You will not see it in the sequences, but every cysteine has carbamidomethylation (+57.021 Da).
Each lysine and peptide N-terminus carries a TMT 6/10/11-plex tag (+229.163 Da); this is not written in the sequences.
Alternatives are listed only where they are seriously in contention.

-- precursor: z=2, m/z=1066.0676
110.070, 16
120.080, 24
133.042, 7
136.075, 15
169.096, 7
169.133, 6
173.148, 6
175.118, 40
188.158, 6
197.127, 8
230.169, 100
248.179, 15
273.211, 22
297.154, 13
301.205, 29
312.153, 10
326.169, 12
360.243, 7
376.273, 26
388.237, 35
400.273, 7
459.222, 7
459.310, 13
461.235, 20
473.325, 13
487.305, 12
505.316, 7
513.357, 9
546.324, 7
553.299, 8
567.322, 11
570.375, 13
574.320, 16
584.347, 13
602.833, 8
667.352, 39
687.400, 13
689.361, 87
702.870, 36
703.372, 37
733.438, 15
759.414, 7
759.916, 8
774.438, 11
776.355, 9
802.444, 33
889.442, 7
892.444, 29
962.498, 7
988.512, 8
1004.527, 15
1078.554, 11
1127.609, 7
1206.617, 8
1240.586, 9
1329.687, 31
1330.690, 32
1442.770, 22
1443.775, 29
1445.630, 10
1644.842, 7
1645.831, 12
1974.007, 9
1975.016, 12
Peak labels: {"175.12": "y1 +R", "584.35": "y5", "1004.53": "y8 +LCF", "1329.69": "y11 +PVE", "1442.77": "y12 +L", "301.21": "b1 +A", "388.24": "b2 +S", "487.31": "b3 +V", "689.36": "b5 +SD", "802.44": "b6 +L", "1127.61": "b9 +PVE", "1644.84": "b13", "567.32": "y5-NH3", "273.21": "a1", "360.24": "a2", "459.31": "a3", "297.15": "int. PAQ", "326.17": "int. DLP", "120.08": "F immonium", "133.04": "C(cam) immonium", "230.17": "cleaved tag", "1330.69": "y11 13C", "1443.78": "y12 13C"}
Call: ASVSDLPVELCFPAQLR
Assignment confidence: almost certain
Mods: only the fixed ones
Chemical formula: C92[13C]4H156N23[15N]O28S
Calculated mass: 2130.1346 Da
Intensity explained: 53%
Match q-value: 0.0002
Precursor neutral mass: 2130.121 Da
Order not fixed by the main ion series: S4-D5, P7-E9, L10-F12, A14-L16
Likely co-fragmented peptide: ACLISMGYDLGEAEFAR, charge 2, m/z 1066.51; its peaks: b2 461.24, b3 574.32, b4 687.40, y8 892.44, b7 962.50, b9 1240.59, y13 1445.63

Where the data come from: The protease here was trypsin. Peptide fragmentation: HCD.